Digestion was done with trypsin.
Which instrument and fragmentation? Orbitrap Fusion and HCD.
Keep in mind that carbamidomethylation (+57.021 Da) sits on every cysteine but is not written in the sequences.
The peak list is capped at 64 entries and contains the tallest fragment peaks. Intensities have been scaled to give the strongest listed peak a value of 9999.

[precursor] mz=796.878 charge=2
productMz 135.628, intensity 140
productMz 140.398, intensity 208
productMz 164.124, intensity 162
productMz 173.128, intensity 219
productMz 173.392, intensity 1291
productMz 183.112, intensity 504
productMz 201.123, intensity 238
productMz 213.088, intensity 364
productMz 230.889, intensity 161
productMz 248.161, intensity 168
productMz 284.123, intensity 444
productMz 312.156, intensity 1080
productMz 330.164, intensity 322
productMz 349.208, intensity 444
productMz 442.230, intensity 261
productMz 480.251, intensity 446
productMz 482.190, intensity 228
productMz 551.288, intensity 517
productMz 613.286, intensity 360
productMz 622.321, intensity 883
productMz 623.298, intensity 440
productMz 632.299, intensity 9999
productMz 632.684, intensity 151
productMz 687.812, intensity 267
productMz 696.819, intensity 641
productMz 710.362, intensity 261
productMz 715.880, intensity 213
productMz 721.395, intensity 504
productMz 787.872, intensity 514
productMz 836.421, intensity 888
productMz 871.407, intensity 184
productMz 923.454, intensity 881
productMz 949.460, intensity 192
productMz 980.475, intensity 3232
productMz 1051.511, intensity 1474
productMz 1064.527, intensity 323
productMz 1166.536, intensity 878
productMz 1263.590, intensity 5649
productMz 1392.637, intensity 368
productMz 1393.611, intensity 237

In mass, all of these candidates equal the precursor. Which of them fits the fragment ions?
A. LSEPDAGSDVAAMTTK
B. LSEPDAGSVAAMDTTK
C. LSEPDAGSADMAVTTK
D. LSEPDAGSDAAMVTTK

Choice A, LSEPDAGSDVAAMTTK. Matches among the b and y ions: 18 for A, 14 for B, 14 for C and 15 for D.

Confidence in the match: secure, 99%
Marked peaks: 248.161 is y2, 349.208 is y3, 480.251 is y4, 551.288 is y5, 622.321 is y6, 721.395 is y7, 836.421 is y8, 923.454 is y9, 980.475 is y10, 1051.511 is y11, 1166.536 is y12, 1263.590 is y13, 632.299 is y13++, 1392.637 is y14, 696.819 is y14++, 201.123 is b2, 330.164 is b3, 613.286 is b6, 623.298 is y13-H2O++, 687.812 is y14-H2O++, 183.112 is b2-H2O, 312.156 is b3-H2O, 173.128 is a2, 787.872 is precursor-H2O++, 213.088 is internal PD, 284.123 is internal PDA